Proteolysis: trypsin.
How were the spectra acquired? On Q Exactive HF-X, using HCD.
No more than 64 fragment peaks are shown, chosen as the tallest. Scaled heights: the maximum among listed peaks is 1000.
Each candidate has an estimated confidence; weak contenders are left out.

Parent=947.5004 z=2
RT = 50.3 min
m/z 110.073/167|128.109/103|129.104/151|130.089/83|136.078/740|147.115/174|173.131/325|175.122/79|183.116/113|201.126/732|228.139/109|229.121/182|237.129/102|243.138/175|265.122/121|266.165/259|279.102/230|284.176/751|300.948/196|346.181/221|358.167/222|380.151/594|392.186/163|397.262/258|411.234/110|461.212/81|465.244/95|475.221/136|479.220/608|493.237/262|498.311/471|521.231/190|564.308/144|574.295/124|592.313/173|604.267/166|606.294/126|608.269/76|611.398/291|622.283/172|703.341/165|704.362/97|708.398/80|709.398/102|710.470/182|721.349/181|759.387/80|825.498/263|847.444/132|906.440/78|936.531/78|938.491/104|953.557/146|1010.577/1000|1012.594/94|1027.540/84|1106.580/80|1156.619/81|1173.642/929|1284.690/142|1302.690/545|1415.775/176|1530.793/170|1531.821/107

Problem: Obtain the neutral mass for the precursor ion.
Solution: 1892.986 Da, which is the difference m/z − 1.00728 multiplied by 2.

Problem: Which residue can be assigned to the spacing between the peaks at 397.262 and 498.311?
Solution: For a gap of 101.049, the match is threonine (T), with residue mass 101.048.

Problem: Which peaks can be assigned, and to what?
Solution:
1010.577,y9
1173.642,y10
284.176,y2
136.078,immonium Y
201.126,b2
479.220,b4
380.151,internal-TYD
1302.690,y11
498.311,y4
173.131,a2
611.398,y5
825.498,y7
493.237,internal-TYDL
266.165,y2-18
397.262,y3
279.102,internal-YD
358.167,internal-DLE
346.181,b3-18
521.231,internal-YDLE
710.470,y6
229.121,internal-DL
721.349,b6
1415.775,y12
243.138,internal-LE
147.115,y1
592.313,b5
1530.793,y13
110.073,immonium H
703.341,b6-18
392.186,internal-YDL
129.104,y1-18
953.557,y8
564.308,a5
847.444,y14^2
574.295,b5-18
265.122,internal-TY
183.116,b2-18
938.491,parent-18^2
237.129,internal-TY-28
130.089,y1-17
461.212,b4-18
1156.619,y10-17
708.398,y12^2
936.531,y8-17

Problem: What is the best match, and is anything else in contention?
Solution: VTYDLEYGQDVLTIHK
Certainty: 99%

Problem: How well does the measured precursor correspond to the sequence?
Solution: Expected m/z 947.4833; deviation +18.1 ppm.

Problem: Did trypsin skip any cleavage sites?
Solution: None were missed.

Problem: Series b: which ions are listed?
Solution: b2, b4, b5 and b6.

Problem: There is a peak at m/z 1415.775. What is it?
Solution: Ion y12 is the peak at m/z 1415.775: the last 12 residues (LEYGQDVLTIHK), charge 1+.